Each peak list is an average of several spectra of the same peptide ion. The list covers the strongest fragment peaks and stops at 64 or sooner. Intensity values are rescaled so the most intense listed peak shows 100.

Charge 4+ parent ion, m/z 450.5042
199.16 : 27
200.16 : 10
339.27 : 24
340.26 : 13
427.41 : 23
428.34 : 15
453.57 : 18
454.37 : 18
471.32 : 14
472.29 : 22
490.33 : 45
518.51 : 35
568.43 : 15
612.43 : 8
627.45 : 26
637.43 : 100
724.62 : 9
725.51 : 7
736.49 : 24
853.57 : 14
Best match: KIDAAKPIPEVFEDVK
Certainty: probable, 90%
Formula: C83H135N19O25; Stretches of unproven order: K1-K6, I8-E10, E13-K16
Matched peaks: {"b3-H2O": 339.27, "a5": 471.32, "y4-H2O": 472.29, "y4": 490.33, "b6": 627.45, "y5": 637.43, "b7": 724.62, "y6": 736.49}

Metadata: This sample is of Zea mays origin. Fragmented by HCD. MS2 resolution: low (0.5 m/z tolerance).